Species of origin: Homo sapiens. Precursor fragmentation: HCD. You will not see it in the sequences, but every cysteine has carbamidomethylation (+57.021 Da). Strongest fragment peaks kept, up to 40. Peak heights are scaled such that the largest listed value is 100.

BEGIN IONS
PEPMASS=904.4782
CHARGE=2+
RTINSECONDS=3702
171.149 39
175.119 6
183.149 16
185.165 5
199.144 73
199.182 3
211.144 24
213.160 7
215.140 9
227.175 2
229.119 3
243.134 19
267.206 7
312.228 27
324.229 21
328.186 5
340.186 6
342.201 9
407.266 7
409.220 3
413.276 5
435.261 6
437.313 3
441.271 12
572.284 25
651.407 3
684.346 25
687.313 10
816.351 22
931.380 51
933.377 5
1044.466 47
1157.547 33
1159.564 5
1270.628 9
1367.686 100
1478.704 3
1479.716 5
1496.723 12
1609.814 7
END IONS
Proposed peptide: VVIEPLLIDEDYYAR
Conf.: very strong, 99%
Elemental formula: C84H130N18O26
Calculated monoisotopic mass: 1806.9404 Da
Intensity explained: 94%
Cleavages seen: 12 of 14
Protein: Splicing factor 3B subunit 1 (SF3B1, O75533)
Peaks accounted for:
171.149,a2
175.119,y1
183.149,PL-CO internal
185.165,VI-CO internal
199.144,b2
199.182,LL-CO internal
211.144,PL internal
213.160,VI internal
215.140,IE-CO internal
227.175,LL internal
229.119,ID internal
243.134,IE internal
312.228,b3
324.229,PLL internal
340.186,IEP internal
342.201,VIE internal
409.220,y3
413.276,a4
437.313,PLLI internal
441.271,b4
572.284,y4
651.407,b6
684.346,y11++
687.313,y5
816.351,y6
931.380,y7
1044.466,y8
1157.547,y9
1270.628,y10
1367.686,y11
1496.723,y12
1609.814,y13